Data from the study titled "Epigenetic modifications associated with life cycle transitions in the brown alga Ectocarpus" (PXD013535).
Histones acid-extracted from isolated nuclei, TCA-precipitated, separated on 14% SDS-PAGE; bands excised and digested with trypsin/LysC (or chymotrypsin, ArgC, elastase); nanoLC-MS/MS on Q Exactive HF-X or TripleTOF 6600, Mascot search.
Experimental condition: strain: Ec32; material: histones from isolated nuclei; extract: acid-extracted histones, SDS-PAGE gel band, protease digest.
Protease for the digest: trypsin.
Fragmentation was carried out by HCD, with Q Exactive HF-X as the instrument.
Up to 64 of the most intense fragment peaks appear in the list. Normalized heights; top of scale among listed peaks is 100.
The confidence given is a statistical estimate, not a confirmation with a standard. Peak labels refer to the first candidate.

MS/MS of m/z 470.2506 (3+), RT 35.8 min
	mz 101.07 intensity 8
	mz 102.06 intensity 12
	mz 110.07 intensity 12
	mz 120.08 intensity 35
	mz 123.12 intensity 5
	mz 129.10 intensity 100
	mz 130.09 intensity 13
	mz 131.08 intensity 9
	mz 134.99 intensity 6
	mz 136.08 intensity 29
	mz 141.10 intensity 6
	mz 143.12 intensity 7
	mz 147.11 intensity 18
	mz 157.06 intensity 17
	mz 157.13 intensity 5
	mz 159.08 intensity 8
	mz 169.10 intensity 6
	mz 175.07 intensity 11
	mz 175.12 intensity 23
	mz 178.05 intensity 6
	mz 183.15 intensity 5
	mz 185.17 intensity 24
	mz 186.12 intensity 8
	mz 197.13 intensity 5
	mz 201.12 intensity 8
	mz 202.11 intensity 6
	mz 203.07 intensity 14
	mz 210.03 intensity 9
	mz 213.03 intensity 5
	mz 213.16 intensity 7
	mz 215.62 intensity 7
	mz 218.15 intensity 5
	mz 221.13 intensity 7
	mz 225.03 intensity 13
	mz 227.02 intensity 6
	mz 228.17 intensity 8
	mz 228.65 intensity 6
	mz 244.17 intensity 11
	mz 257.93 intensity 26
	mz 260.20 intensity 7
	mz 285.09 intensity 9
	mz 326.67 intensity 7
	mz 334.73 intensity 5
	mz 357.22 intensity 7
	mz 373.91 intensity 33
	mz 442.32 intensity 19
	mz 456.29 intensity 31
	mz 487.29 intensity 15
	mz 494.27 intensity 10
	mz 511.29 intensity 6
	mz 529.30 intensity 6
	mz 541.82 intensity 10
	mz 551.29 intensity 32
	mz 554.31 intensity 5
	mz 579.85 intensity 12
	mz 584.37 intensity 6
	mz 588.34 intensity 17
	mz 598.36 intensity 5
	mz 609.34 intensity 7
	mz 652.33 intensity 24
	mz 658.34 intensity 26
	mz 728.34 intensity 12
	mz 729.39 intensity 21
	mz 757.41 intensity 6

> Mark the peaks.
- 147.11: y1 +K
- 260.20: y2 +L
- 494.27: y4 +SM(+15.99)
- 551.29: y5 +G
- 652.33: y6 +T
- 326.67: y6(2+)
- 554.31: y10(2+)
- 203.07: b2 +SD
- 529.30: b5 +VKV
- 658.34: b6 +E
- 757.41: b7 +V
- 129.10: y1-H2O
- 130.09: y1-NH3
- 487.29: y5-CH4SO
- 588.34: y6-CH4SO
- 511.29: b5-H2O
- 175.07: a2
- 102.06: immonium E

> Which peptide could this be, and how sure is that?
SDVKVEVTGSM(+15.99)LK (99%)

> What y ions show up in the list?
y1, y2, y4, y5, y6 and y10.

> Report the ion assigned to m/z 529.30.
The peak at m/z 529.30 is b5: the first 5 residues (SDVKV), charge 1+.